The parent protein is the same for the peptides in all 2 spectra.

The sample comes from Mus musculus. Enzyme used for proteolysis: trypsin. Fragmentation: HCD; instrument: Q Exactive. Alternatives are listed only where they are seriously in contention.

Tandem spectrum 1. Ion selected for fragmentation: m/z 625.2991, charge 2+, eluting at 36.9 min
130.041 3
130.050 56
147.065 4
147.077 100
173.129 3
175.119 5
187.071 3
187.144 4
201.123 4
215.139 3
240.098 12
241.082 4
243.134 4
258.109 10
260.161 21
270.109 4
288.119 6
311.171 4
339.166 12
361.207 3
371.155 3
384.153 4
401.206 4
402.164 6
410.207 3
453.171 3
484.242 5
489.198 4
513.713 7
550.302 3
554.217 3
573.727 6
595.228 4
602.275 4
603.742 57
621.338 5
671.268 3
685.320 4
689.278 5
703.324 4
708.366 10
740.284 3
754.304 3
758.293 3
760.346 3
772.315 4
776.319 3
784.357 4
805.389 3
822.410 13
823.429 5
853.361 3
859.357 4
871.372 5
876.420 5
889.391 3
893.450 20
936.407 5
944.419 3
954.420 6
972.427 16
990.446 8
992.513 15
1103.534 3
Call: ISTGGGETGETLQ
Certainty: 0.99
Next best: -
Ions assigned: 147.077 -> y1; 260.161 -> y2; 361.207 -> y3; 201.123 -> b2; 602.275 -> b7; 703.324 -> b8; 760.346 -> b9; 889.391 -> b10; 990.446 -> b11; 130.050 -> y1-17; 243.134 -> y2-17; 685.320 -> b8-18; 871.372 -> b10-18; 972.427 -> b11-18; 173.129 -> a2; 187.071 -> int GE; 187.144 -> int TL-28; 215.139 -> int TL; 270.109 -> int GET-18; 288.119 -> int GET; 401.206 -> int GETL

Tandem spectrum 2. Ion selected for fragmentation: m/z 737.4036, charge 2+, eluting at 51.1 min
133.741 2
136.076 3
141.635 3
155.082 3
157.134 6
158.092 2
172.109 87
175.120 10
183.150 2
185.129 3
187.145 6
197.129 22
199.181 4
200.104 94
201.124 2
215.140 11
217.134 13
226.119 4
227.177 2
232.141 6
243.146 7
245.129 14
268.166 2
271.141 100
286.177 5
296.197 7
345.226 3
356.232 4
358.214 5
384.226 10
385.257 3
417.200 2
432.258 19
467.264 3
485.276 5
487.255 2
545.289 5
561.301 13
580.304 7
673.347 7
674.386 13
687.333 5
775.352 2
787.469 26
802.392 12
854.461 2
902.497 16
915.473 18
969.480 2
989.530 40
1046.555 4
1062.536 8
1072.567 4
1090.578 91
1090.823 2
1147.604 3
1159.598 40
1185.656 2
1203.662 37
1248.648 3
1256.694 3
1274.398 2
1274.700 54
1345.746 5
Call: [+57.0215]-AAAITSDLLESLGR
Certainty: 0.85
Next best: another sequence or form 0.15
Ions assigned: 175.120 -> y1; 232.141 -> y2; 345.226 -> y3; 432.258 -> y4; 561.301 -> y5; 674.386 -> y6; 787.469 -> y7; 902.497 -> y8; 989.530 -> y9; 1090.578 -> y10; 1203.662 -> y11; 1274.700 -> y12; 1345.746 -> y13; 200.104 -> b2; 271.141 -> b3; 384.226 -> b4; 485.276 -> b5; 687.333 -> b7; 158.092 -> y1-17; 1072.567 -> y10-18; 1185.656 -> y11-18; 1256.694 -> y12-18; 467.264 -> b5-18; 172.109 -> a2; 243.146 -> a3; 356.232 -> a4; 157.134 -> int AI-28; 185.129 -> int AI; 187.145 -> int IT-28; 197.129 -> int IT-18; 199.181 -> int LL-28; 201.124 -> int SL; 215.140 -> int IT; 227.177 -> int LL; 268.166 -> int AIT-18; 286.177 -> int AIT; 417.200 -> int ITSD

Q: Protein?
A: Periostin (Postn, Q62009).

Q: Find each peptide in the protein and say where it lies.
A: AAAITSDLLESLGR (254-267), ISTGGGETGETLQ (767-779).

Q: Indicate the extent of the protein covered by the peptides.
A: They cover 3% of the protein, 27 of its 838 residues.